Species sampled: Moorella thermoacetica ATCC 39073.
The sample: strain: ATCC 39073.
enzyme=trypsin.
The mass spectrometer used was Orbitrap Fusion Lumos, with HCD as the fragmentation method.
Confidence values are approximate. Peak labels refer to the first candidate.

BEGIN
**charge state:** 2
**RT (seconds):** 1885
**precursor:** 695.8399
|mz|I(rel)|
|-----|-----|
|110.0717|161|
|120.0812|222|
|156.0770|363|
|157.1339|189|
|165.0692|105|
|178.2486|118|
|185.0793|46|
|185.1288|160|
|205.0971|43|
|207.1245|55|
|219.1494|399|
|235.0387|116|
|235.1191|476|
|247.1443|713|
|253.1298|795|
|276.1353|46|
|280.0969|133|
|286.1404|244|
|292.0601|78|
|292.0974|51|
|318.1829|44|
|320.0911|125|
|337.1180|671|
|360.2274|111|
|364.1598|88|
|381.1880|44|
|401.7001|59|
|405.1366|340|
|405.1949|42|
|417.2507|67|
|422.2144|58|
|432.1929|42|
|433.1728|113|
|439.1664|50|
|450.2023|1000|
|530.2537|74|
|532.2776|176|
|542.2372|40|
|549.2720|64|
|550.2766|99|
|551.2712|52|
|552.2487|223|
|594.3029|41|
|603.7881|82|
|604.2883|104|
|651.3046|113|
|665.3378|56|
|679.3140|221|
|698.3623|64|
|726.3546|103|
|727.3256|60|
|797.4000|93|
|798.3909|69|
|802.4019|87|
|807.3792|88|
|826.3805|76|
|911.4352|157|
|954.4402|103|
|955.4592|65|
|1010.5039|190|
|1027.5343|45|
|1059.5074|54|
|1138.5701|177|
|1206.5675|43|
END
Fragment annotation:
mz,ion
156.08,y1
253.13,y2
381.19,y3
594.30,y5
665.34,y6
802.40,y7
401.70,y7 2+
1059.51,y10
530.25,y10 2+
1206.57,y11
603.79,y11 2+
185.13,b2
726.35,b7
797.40,b8
911.44,b9
1010.50,b10
1138.57,b11
235.12,y2-H2O
364.16,y3-NH3
157.13,a2
698.36,a7
276.14,int FGA
318.18,int LFG
422.21,int HANV
110.07,imm. H
120.08,imm. F
604.29,y11 2+ iso1
Ranked matches:
- ALFGAEHANVQPH 0.90
Mods: none
Formula: C62H91N19O18
Theoretical neutral mass: 1389.6789 Da
Error: -9.8 ppm
Intensity explained: 40%
Bond coverage: 9 of 12
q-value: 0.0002
Peptide ends: one end was not made by the enzyme
Order not shown by the fragments: A1-L2, G4-E6